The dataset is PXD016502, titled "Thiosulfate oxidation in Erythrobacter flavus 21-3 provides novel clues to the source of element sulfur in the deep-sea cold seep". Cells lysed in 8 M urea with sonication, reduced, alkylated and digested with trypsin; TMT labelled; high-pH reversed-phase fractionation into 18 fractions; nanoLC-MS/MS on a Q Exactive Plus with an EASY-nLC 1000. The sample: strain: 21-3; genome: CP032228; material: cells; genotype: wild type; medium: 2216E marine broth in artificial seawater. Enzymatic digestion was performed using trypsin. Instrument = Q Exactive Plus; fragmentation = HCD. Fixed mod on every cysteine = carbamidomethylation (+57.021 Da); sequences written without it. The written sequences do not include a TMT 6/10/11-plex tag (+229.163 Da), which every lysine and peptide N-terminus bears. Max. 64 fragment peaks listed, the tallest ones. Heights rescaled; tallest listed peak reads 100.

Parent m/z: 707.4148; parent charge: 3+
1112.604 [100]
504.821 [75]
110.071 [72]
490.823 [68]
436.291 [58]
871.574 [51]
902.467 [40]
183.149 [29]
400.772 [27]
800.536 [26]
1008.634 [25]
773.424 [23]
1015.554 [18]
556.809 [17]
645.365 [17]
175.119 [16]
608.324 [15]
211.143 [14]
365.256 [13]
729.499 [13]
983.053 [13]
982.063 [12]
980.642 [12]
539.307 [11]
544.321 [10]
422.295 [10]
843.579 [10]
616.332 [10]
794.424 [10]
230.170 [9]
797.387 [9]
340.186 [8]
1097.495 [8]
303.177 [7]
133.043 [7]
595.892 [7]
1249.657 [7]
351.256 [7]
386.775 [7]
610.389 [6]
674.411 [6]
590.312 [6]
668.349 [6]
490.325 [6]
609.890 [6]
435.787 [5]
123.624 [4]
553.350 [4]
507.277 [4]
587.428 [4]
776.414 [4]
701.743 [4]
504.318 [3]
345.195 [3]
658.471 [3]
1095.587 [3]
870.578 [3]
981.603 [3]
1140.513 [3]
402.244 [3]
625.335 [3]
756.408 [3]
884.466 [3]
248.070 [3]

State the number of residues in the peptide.
Number of residues: 16.

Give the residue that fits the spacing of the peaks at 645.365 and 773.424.
Measured gap 128.059 versus residue mass 128.059: a match to glutamine (Q).

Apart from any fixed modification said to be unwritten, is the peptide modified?
No modifications to list.

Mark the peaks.
175.12 y1; 544.32 y5; 645.37 y6; 773.42 y7; 902.47 y8; 1015.55 y9; 1112.60 y10; 556.81 y10++; 1249.66 y11; 625.34 y11++; 587.43 b1; 658.47 b2; 729.50 b3; 365.26 b3++; 800.54 b4; 400.77 b4++; 871.57 b5; 436.29 b5++; 1008.63 b6; 504.82 b6++; 553.35 b7++; 609.89 b8++; 674.41 b9++; 756.41 y7-NH3; 884.47 y8-H2O; 1095.59 y10-NH3; 616.33 y11-H2O++; 843.58 a5; 980.64 a6; 701.74 prec-NH3+++; 183.15 internal-PI-CO; 211.14 internal-PI; 340.19 internal-PIE; 110.07 imm(H); 230.17 tag ion; 610.39 b8++ isotope

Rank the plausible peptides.
KAAAAHPIEQTGAQLR
ID confidence: very strong